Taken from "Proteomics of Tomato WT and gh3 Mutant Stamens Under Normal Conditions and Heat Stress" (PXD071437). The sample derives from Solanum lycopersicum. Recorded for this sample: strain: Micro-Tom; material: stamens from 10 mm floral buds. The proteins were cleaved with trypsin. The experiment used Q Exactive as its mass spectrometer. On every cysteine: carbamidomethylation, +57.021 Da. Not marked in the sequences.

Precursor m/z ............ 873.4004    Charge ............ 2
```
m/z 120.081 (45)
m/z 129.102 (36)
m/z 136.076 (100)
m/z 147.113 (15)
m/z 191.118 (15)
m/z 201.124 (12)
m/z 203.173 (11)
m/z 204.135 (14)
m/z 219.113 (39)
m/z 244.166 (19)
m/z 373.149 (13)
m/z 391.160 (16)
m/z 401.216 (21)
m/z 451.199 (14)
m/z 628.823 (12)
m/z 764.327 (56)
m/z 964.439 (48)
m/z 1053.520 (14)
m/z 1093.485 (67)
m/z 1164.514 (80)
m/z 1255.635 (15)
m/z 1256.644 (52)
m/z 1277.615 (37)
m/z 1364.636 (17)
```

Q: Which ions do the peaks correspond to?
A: y1 +K (147.113), y2 +P (244.166), y7 (764.327), y9 +SI (964.439), y10 +E (1093.485), y11 +A (1164.514), y12 +L (1277.615), y13 +S (1364.636), b2 +FA (219.113), y1-H2O (129.102), b4-H2O (451.199), a2 (191.118), int SL (201.124), imm(F) (120.081), imm(Y) (136.076)

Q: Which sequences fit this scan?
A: {"FAYSLAESISCGDTPK": "fairly confident"}

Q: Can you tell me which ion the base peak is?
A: The signal at m/z 136.076 is annotated imm(Y): the immonium ion of tyrosine.